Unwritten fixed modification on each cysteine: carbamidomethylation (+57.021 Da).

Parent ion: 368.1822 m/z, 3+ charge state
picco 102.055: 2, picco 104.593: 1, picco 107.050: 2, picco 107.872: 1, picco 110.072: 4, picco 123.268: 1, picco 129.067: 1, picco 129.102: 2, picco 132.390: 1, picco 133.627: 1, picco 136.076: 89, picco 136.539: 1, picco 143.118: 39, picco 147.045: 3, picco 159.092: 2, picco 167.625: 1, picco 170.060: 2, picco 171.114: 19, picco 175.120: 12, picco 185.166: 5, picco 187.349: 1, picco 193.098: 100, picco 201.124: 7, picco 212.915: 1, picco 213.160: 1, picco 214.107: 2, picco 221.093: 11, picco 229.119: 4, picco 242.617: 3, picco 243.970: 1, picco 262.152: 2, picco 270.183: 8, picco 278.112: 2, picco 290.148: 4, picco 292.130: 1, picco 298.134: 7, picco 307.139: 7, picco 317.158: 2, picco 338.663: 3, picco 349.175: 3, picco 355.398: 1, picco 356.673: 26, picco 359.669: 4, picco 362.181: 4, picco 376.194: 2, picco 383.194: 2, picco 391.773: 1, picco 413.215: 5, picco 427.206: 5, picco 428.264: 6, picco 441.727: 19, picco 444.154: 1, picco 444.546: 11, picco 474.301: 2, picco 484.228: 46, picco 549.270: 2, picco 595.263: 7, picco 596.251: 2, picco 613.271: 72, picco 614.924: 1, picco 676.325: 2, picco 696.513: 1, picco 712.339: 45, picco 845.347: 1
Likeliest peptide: GYGLVEGHDR (confidence 99%)
PTMs: none
Monoisotopic mass: 1101.5203 Da
Explained intensity: 89%
Taxon: Homo sapiens
Residues whose order the peaks leave open: none
Explained peaks: 175.120 y1; 290.148 y2; 427.206 y3; 214.107 y3++; 484.228 y4; 242.617 y4++; 613.271 y5; 307.139 y5++; 712.339 y6; 356.673 y6++; 413.215 y7++; 441.727 y8++; 349.175 y9+++; 221.093 b2; 278.112 b3; 595.263 y5-H2O; 298.134 y5-H2O++; 193.098 a2; 362.181 parent-H2O+++; 143.118 int(GL-CO); 171.114 int(GL); 185.166 int(LV-CO); 201.124 int(VE-CO); 213.160 int(LV); 229.119 int(VE); 270.183 int(GLV); 102.055 imm E; 110.072 imm H; 136.076 imm Y

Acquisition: The sample derives from Homo sapiens. Proteins were subjected to digestion with trypsin. Fragmented using HCD.